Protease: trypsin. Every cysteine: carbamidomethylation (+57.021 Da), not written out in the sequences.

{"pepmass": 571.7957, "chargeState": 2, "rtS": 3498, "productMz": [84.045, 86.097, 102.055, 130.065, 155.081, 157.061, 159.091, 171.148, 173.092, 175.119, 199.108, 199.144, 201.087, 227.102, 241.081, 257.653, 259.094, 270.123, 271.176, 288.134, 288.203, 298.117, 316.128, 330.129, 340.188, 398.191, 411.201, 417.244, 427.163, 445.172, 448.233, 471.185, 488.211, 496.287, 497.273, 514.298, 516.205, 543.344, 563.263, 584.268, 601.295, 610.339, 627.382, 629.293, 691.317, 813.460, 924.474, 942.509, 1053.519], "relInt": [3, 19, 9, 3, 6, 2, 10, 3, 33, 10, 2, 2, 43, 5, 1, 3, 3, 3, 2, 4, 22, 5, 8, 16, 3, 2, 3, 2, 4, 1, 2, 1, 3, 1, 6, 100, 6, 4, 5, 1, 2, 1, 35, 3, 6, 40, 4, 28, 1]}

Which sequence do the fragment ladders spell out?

Precursor m/z 571.7957 at 2+ works out to 1141.577 Da neutral mass.

y series, C-terminal end first, starting from the mass of water plus a proton (19.018):
y1 175.119: +156.101 = R
y2 288.203: +113.084 = L/I
y3 417.244: +129.041 = E
y4 514.298: +97.054 = P
y5 627.382: +113.084 = L/I
y6 813.460: +186.078 = W
y7 942.509: +129.049 = E
Whole peptide (MH+) minus the last y ion: 200.08 = a gap, perhaps A + E

The b ladder begins at 1.007 (a proton) and is read from the N-terminus:
b2 201.087: +200.080 = a gap, perhaps A + E
b3 330.129: +129.042 = E
b4 516.205: +186.076 = W
b5 629.293: +113.088 = L/I

That gives [200.080]EWLPELR; these steps do not settle the rest. Mass does not tell L from I, so L stands for either.

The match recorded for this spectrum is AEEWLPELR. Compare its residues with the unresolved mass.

AE accounts for the 200.080 gap (calc. 200.080).
Whole peptide: calculated 1141.577 Da, measured 1141.577.

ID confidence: very high, 99%
Identified fragments: {"imm. E-H2O": 84.045, "imm. L/I": 86.097, "imm. E": 102.055, "imm. W": 159.091, "a2": 173.092, "y1": 175.119, "int. PE-CO": 199.108, "b2": 201.087, "int. PE": 227.102, "int. EE-H2O": 241.081, "y4²⁺": 257.653, "int. EE": 259.094, "y2-NH3": 271.176, "int. EW-CO": 288.134, "y2": 288.203, "int. EW-H2O": 298.117, "int. EW": 316.128, "b3": 330.129, "int. LPE": 340.188, "y3": 417.244, "int. EEW-H2O": 427.163, "int. EEW": 445.172, "a4": 488.211, "y4-H2O": 496.287, "y4-NH3": 497.273, "y4": 514.298, "b4": 516.205, "a5": 601.295, "y5": 627.382, "b5": 629.293, "y6": 813.460, "y7": 942.509}